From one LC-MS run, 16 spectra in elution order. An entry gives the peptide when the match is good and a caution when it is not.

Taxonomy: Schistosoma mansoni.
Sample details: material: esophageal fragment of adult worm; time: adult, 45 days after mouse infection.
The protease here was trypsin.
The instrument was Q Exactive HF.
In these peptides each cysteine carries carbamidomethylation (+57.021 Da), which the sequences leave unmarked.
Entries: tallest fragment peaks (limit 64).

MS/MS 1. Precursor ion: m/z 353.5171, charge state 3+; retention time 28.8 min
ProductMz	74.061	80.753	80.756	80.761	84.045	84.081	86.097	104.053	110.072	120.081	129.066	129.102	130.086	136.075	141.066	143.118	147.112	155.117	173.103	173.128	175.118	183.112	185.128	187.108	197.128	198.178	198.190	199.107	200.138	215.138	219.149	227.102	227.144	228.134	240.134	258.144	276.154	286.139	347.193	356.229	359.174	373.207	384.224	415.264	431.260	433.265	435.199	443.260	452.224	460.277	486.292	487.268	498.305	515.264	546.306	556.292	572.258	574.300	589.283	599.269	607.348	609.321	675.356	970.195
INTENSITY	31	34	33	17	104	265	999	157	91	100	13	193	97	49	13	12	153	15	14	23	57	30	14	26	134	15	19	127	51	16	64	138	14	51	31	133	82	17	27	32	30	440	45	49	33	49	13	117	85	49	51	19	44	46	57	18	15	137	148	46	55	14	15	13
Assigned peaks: 147.112 -> y1 +K, 74.061 -> y1++, 276.154 -> y2 +E, 373.207 -> y3 +P, 187.108 -> y3++, 486.292 -> y4 +L, 129.102 -> y1-H2O, 130.086 -> y1-NH3, 258.144 -> y2-H2O, 84.045 -> immonium E-H2O, 84.081 -> immonium K-NH3, 86.097 -> immonium L/I
Best candidate: EVESQLPEK
P(correct): 90%
Could also be: none close
Chemical formula: C45H75N11O18 | Backbone bonds with an ion: 4 of 8 | Precursor neutral mass: 1057.529 Da

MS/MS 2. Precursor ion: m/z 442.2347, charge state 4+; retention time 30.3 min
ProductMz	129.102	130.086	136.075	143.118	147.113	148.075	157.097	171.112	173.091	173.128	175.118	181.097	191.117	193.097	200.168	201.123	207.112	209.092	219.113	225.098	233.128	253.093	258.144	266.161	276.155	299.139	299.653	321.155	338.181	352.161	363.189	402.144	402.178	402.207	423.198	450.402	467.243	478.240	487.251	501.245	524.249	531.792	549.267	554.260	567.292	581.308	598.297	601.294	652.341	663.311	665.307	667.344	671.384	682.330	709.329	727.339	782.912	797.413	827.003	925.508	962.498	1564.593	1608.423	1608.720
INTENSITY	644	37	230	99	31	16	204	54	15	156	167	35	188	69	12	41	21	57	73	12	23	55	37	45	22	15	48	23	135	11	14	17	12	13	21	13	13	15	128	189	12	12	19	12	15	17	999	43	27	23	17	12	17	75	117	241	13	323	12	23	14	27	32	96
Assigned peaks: 147.113 -> y1 +K, 276.155 -> y2 +E, 487.251 -> y4 +PN, 601.294 -> y5 +N, 797.413 -> y7 +PV, 925.508 -> y8 +K, 531.792 -> y9++ +H, 171.112 -> b2 +VA, 129.102 -> y1-H2O, 130.086 -> y1-NH3, 258.144 -> y2-H2O, 143.118 -> a2
Best candidate: VAFATVDHKPVNPNEK
P(correct): 99%
Could also be: none close
Chemical formula: C79H124N22O24 | Backbone bonds with an ion: 8 of 15 | Precursor neutral mass: 1764.910 Da

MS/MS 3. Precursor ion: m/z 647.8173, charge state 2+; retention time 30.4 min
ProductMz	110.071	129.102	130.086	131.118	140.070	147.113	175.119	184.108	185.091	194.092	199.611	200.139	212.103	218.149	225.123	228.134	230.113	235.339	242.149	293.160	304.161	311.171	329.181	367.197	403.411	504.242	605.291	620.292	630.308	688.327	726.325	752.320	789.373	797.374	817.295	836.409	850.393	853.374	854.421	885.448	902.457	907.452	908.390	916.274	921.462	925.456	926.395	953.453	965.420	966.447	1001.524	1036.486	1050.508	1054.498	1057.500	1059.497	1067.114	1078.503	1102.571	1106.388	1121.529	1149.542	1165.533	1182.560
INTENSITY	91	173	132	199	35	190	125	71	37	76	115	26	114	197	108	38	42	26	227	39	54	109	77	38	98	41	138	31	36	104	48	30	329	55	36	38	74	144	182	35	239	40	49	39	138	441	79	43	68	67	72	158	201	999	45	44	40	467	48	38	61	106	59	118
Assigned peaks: 175.119 -> y1 +R, 304.161 -> y2 +E, 504.242 -> y4 +AE, 605.291 -> y5 +T, 752.320 -> y6 +M(ox), 853.374 -> y7 +T, 966.447 -> y8 +L, 230.113 -> b2 +QT, 329.181 -> b3 +V, 688.327 -> y6-CH4SO, 789.373 -> y7-CH4SO, 902.457 -> y8-CH4SO, 1001.524 -> y9-CH4SO, 1102.571 -> y10-CH4SO, 1149.542 -> y10-NH3, 212.103 -> b2-H2O, 311.171 -> b3-H2O
Best candidate: QTVLTM(ox)TAEER
P(correct): 90%
Could also be: none close
Chemical formula: C52H91N15O21S | Backbone bonds with an ion: 8 of 10 | Precursor neutral mass: 1293.620 Da

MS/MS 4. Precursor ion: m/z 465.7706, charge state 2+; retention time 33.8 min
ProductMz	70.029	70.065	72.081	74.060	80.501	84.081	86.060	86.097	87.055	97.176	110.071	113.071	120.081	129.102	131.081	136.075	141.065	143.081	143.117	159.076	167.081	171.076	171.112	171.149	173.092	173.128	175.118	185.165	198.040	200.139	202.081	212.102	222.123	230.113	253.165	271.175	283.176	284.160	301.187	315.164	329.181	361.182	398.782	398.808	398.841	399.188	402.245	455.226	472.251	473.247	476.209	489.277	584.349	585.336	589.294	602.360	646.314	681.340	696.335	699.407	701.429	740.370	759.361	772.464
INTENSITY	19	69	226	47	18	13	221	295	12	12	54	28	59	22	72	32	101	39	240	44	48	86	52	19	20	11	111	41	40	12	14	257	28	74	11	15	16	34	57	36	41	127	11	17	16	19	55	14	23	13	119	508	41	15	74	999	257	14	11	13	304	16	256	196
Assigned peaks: 175.118 -> y1 +R, 402.245 -> y3 +NL, 489.277 -> y4 +S, 602.360 -> y5 +I, 701.429 -> y6 +V, 772.464 -> y7 +A, 159.076 -> b2 +GT, 230.113 -> b3 +A, 329.181 -> b4 +V, 271.175 -> y2-NH3, 472.251 -> y4-NH3, 584.349 -> y5-H2O, 585.336 -> y5-NH3, 141.065 -> b2-H2O, 212.102 -> b3-H2O, 131.081 -> a2, 301.187 -> a4, 143.117 -> int. AV-CO, 171.112 -> int. AV, 173.092 -> int. TA, 202.081 -> int. SN, 315.164 -> int. ISN, 72.081 -> immonium V, 74.060 -> immonium T, 86.097 -> immonium L/I, 87.055 -> immonium N
Best candidate: GTAVISNLR
P(correct): 99%
Could also be: none close
Chemical formula: C39H71N13O13 | Backbone bonds with an ion: 6 of 8 | Precursor neutral mass: 929.527 Da

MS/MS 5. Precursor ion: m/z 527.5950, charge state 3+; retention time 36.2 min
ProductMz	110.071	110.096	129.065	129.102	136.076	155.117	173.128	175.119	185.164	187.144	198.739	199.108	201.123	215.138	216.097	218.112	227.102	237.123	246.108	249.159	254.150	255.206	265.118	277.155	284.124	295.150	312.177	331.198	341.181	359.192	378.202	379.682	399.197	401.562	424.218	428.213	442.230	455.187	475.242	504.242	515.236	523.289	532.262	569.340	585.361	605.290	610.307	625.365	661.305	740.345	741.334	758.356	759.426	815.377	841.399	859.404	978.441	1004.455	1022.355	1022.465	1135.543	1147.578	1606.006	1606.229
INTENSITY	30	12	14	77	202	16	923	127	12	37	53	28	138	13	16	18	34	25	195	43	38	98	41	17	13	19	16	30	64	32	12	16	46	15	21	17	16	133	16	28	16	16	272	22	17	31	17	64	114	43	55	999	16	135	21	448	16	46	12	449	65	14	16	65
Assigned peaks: 175.119 -> y1 +R, 312.177 -> y2 +H, 475.242 -> y3 +Y, 532.262 -> y4 +G, 661.305 -> y5 +E, 758.356 -> y6 +P, 379.682 -> y6++, 859.404 -> y7 +T, 1022.465 -> y8 +Y, 1135.543 -> y9 +L, 201.123 -> b2 +TV, 295.150 -> y2-NH3, 515.236 -> y4-NH3, 740.345 -> y6-H2O, 741.334 -> y6-NH3, 841.399 -> y7-H2O, 1004.455 -> y8-H2O, 428.213 -> b5-H2O, 173.128 -> a2, 187.144 -> int. TL-CO, 199.108 -> int. TP, 215.138 -> int. TL, 227.102 -> int. PE, 237.123 -> int. YT-CO, 246.108 -> int. SGT, 249.159 -> int. LY-CO, 265.118 -> int. YT, 277.155 -> int. LY, 284.124 -> int. PEG, 359.192 -> int. SGTL, 378.202 -> int. TLY, 110.071 -> immonium H, 136.076 -> immonium Y
Best candidate: TVSGTLYTPEGYHR
P(correct): 99%
Could also be: none close
Chemical formula: C70H105N19O23 | Backbone bonds with an ion: 10 of 13 | Precursor neutral mass: 1579.763 Da

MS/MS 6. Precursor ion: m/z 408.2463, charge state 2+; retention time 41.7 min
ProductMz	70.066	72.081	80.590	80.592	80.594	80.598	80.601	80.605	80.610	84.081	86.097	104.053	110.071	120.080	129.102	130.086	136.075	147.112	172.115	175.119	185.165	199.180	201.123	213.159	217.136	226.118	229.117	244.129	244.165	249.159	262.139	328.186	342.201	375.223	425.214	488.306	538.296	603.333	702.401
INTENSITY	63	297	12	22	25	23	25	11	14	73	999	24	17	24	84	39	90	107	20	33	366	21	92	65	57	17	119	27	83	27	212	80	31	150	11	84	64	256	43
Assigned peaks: 147.112 -> y1 +K, 262.139 -> y2 +D, 375.223 -> y3 +I, 488.306 -> y4 +I, 603.333 -> y5 +D, 702.401 -> y6 +V, 213.159 -> b2 +LV, 328.186 -> b3 +D, 129.102 -> y1-H2O, 130.086 -> y1-NH3, 244.129 -> y2-H2O, 185.165 -> a2, 201.123 -> int. DI-CO, 229.117 -> int. DI, 342.201 -> int. DII, 72.081 -> immonium V, 84.081 -> immonium K-NH3, 86.097 -> immonium L/I
Best candidate: LVDIIDK
P(correct): 99%
Could also be: none close
Chemical formula: C37H66N8O12 | Backbone bonds with an ion: 6 of 6 | Precursor neutral mass: 814.478 Da

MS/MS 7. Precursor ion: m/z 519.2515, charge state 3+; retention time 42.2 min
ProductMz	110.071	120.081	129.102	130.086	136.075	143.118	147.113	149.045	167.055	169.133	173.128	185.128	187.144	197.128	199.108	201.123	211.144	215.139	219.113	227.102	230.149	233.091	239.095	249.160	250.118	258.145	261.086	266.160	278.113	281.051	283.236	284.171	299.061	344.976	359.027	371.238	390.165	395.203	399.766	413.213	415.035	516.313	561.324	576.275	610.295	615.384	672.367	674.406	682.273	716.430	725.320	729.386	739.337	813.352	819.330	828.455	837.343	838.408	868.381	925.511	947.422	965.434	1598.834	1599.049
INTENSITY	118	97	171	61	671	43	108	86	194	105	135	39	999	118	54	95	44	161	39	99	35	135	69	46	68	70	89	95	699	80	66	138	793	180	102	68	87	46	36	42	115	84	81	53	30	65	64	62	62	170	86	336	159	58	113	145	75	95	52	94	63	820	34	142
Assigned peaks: 147.113 -> y1 +K, 284.171 -> y2 +H, 413.213 -> y3 +E, 576.275 -> y4 +Y, 739.337 -> y5 +Y, 868.381 -> y6 +E, 965.434 -> y7 +P, 215.139 -> b2 +TI, 129.102 -> y1-H2O, 130.086 -> y1-NH3, 266.160 -> y2-H2O, 395.203 -> y3-H2O, 947.422 -> y7-H2O, 197.128 -> b2-H2O, 187.144 -> a2, 390.165 -> int. PEY, 682.273 -> int. PEYYE, 819.330 -> int. PEYYEH, 110.071 -> immonium H, 136.075 -> immonium Y
Best candidate: TIYNVPEYYEHK
P(correct): 99%
Could also be: none close
Chemical formula: C73H102N16O22 | Backbone bonds with an ion: 8 of 11 | Precursor neutral mass: 1554.733 Da
Probably co-isolated: IPVGPETLGR (2+), giving 211.144 -> b2, 672.367 -> y6, 729.386 -> y7, 828.455 -> y8, 925.511 -> y9

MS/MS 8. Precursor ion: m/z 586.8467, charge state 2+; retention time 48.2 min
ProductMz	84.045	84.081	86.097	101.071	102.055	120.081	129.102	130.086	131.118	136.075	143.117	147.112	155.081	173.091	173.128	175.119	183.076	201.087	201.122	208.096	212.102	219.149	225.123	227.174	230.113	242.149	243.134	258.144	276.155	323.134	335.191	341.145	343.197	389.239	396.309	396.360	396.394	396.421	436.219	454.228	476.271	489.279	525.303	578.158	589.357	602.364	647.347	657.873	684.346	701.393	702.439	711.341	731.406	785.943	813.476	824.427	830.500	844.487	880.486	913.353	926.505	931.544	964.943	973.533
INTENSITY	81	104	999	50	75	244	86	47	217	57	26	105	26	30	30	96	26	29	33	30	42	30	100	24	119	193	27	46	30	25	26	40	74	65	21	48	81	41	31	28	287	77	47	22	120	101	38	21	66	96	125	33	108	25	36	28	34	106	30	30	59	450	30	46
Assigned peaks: 147.112 -> y1 +K, 276.155 -> y2 +E, 389.239 -> y3 +L, 476.271 -> y4 +S, 589.357 -> y5 +I, 702.439 -> y6 +L, 830.500 -> y7 +Q, 931.544 -> y8 +T, 242.149 -> b2 +LQ, 343.197 -> b3 +T, 129.102 -> y1-H2O, 130.086 -> y1-NH3, 258.144 -> y2-H2O, 813.476 -> y7-NH3, 225.123 -> b2-NH3, 454.228 -> b4-NH3, 173.128 -> int. IS-CO, 201.122 -> int. IS, 212.102 -> int. QT-H2O, 227.174 -> int. LI, 230.113 -> int. QT, 243.134 -> int. LE, 84.045 -> immonium E-H2O, 84.081 -> immonium K-NH3, 86.097 -> immonium L/I, 101.071 -> immonium Q, 102.055 -> immonium E
Best candidate: LQTQLISLEK
P(correct): 99%
Could also be: none close
Chemical formula: C52H93N13O17 | Backbone bonds with an ion: 8 of 9 | Precursor neutral mass: 1171.679 Da
Probably co-isolated: EAELELSNLR (2+), giving 175.119 -> y1, 201.087 -> b2, 489.279 -> y4, 602.364 -> y5, 731.406 -> y6, 844.487 -> y7, 973.533 -> y8

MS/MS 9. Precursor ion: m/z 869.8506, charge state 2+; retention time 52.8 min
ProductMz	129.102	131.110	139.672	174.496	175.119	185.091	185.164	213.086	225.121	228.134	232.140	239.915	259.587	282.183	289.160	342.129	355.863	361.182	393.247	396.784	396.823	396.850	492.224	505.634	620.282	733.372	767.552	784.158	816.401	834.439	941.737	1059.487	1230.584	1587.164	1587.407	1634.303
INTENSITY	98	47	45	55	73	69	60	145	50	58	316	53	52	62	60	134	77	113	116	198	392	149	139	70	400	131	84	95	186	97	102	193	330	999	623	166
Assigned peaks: 175.119 -> y1 +R, 232.140 -> y2 +G, 361.182 -> y3 +E, 492.224 -> y4 +M, 620.282 -> y5 +Q, 733.372 -> y6 +I, 816.401 -> y7-CH4SO, 1059.487 -> y9-CH4SO
Best candidate: (pyro)-QYPDENEM(ox)IQMEGR
P(correct): 90%
Could also be: none close
Chemical formula: C71H107N19O28S2 | Backbone bonds with an ion: 6 of 13 | Precursor neutral mass: 1737.687 Da

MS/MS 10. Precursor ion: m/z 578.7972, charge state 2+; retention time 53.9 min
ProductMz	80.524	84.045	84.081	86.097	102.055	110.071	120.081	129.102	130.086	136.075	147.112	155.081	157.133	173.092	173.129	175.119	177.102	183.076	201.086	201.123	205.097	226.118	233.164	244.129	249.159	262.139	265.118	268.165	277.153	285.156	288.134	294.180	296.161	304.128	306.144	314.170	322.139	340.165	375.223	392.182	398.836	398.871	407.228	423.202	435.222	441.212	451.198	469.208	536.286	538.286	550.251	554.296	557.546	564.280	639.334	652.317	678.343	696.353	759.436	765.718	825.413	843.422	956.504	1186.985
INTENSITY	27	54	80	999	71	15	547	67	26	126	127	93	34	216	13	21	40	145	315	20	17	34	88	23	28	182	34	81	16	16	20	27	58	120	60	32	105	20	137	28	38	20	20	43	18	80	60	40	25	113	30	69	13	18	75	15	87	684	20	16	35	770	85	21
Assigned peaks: 147.112 -> y1 +K, 262.139 -> y2 +D, 375.223 -> y3 +I, 538.286 -> y4 +Y, 639.334 -> y5 +T, 696.353 -> y6 +G, 843.422 -> y7 +F, 956.504 -> y8 +I, 201.086 -> b2 +EA, 314.170 -> b3 +I, 129.102 -> y1-H2O, 130.086 -> y1-NH3, 244.129 -> y2-H2O, 678.343 -> y6-H2O, 340.165 -> y6-NH3++, 825.413 -> y7-H2O, 183.076 -> b2-H2O, 296.161 -> b3-H2O, 102.055 -> a1, 173.092 -> a2, 177.102 -> int. FG-CO, 205.097 -> int. FG, 249.159 -> int. YI-CO, 265.118 -> int. TY, 277.153 -> int. YI, 288.134 -> int. FGT-H2O, 304.128 -> int. GTY-H2O, 306.144 -> int. FGT, 322.139 -> int. GTY, 392.182 -> int. YID, 435.222 -> int. GTYI, 469.208 -> int. FGTY, 84.045 -> immonium E-H2O, 84.081 -> immonium K-NH3, 86.097 -> immonium L/I, 120.081 -> immonium F, 136.075 -> immonium Y
Best candidate: EAIFGTYIDK
P(correct): 99%
Could also be: none close
Chemical formula: C54H81N11O17 | Backbone bonds with an ion: 8 of 9 | Precursor neutral mass: 1155.580 Da

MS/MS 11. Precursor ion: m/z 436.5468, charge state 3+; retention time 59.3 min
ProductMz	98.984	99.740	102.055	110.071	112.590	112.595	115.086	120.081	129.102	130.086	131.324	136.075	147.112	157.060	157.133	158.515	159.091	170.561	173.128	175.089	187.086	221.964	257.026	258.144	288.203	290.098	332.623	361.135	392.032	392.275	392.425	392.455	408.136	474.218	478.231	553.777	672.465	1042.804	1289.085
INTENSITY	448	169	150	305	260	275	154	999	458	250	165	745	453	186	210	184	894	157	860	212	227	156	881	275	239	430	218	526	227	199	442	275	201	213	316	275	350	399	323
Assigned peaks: 147.112 -> y1 +K, 478.231 -> y4 +AME, 290.098 -> b3 +SSD, 361.135 -> b4 +A, 474.218 -> b5 +I, 129.102 -> y1-H2O, 130.086 -> y1-NH3, 258.144 -> y2-H2O, 157.060 -> b2-H2O, 102.055 -> immonium E, 159.091 -> immonium W
Best candidate: SSDAIVAWAMEK
P(correct): 90%
Could also be: none close
Chemical formula: C57H90N14O19S | Backbone bonds with an ion: 5 of 11 | Precursor neutral mass: 1306.619 Da

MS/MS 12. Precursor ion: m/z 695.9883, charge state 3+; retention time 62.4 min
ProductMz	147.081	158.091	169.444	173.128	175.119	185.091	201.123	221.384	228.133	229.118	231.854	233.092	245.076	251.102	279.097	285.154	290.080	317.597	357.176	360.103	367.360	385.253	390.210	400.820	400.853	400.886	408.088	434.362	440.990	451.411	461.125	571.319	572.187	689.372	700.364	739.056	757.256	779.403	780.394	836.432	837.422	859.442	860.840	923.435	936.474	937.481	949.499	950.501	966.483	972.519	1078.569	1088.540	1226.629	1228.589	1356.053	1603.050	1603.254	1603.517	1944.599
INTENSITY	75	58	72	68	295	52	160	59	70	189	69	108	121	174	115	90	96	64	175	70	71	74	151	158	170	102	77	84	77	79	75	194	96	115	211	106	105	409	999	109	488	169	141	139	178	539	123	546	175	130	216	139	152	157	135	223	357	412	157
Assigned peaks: 175.119 -> y1 +R, 385.253 -> y3 +LP, 571.319 -> y5 +GE, 700.364 -> y6 +E, 837.422 -> y7 +H, 1078.569 -> y9 +LQ, 229.118 -> b2 +ID, 158.091 -> y1-NH3, 201.123 -> a2
Best candidate: IDEDVCEFLQHEGELPR
P(correct): 90%
Could also be: none close
Chemical formula: C89H136N24O32S | Backbone bonds with an ion: 7 of 16 | Precursor neutral mass: 2084.943 Da

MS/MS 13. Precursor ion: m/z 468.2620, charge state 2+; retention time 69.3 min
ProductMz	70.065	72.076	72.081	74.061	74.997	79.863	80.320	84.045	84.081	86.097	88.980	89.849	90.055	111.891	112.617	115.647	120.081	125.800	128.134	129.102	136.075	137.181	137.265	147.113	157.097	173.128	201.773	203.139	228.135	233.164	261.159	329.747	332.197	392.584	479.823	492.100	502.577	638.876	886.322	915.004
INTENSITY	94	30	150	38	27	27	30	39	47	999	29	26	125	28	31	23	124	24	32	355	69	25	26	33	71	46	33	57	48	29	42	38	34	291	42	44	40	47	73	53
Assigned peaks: 90.055 -> y1 +A, 203.139 -> y2 +L, 157.097 -> b2 +GV, 228.135 -> b3 +A, 129.102 -> a2, 233.164 -> int. FL-CO, 261.159 -> int. FL, 332.197 -> int. AFL, 72.081 -> immonium V, 86.097 -> immonium L/I, 120.081 -> immonium F
Best candidate: GVAFLASSLA
P(correct): 90%
Could also be: none close
Chemical formula: C43H70N10O13 | Backbone bonds with an ion: 4 of 9 | Precursor neutral mass: 934.509 Da

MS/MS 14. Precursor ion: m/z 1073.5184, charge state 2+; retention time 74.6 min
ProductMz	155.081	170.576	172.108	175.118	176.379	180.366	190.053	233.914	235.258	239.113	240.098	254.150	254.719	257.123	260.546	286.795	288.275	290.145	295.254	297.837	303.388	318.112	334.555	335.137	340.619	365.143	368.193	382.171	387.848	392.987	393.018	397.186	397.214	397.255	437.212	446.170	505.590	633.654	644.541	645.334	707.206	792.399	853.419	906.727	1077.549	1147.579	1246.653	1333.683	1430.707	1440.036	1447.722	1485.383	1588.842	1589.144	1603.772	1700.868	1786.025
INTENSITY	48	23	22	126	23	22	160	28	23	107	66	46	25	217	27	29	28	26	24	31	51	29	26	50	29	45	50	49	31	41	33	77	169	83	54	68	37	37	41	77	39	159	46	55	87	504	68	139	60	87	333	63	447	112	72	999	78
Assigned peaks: 175.118 -> y1 +R, 290.145 -> y2 +D, 645.334 -> y5 +NQI, 792.399 -> y6 +F, 1147.579 -> y10, 1246.653 -> y11 +V, 1333.683 -> y12 +S, 1447.722 -> y13 +N, 1700.868 -> y16 +PGV, 190.053 -> b1 +(ac)-M(ox), 318.112 -> b2 +Q, 446.170 -> b3 +Q, 1430.707 -> y13-NH3, 382.171 -> b3-CH4SO, 155.081 -> int. PG, 254.150 -> int. PGV, 257.123 -> int. QQ, 368.193 -> int. PGVN
Best candidate: (ac)-M(ox)QQPGVNSVAANVFNQIDR
P(correct): 99%
Could also be: none close
Chemical formula: C90H144N28O31S | Backbone bonds with an ion: 11 of 18 | Precursor neutral mass: 2145.022 Da

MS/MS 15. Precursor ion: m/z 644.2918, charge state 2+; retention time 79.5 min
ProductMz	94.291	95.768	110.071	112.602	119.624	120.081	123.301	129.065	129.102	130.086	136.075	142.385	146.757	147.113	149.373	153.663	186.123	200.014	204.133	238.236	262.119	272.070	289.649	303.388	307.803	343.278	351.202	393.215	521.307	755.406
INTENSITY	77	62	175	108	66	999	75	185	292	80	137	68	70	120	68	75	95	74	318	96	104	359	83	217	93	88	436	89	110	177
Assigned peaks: 147.113 -> y1 +K, 204.133 -> y2 +G, 351.202 -> y3 +F, 521.307 -> y5 +GL, 755.406 -> y7 +SF, 272.070 -> b2 +(pyro)-QC, 129.102 -> y1-H2O, 130.086 -> y1-NH3, 186.123 -> y2-H2O, 262.119 -> int. FN, 120.081 -> immonium F
Best candidate: (pyro)-QCFNSFGLFGK
P(correct): 99%
Could also be: none close
Chemical formula: C60H82N14O16S | Backbone bonds with an ion: 6 of 10 | Precursor neutral mass: 1286.569 Da

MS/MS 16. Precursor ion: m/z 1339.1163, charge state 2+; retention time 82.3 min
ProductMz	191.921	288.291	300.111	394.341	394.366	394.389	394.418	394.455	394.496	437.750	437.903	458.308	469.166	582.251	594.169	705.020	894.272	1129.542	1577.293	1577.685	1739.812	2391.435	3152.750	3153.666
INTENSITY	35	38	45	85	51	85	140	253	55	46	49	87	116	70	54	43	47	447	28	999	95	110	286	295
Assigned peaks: 458.308 -> y4, 1129.542 -> y11, 1739.812 -> y16, 469.166 -> b4, 582.251 -> b5 +L
Best candidate: (pyro)-QNNELQDISFNYVPGEDSADVLAR
P(correct): 60%
Could also be: none close
Precursor neutral mass: 2676.218 Da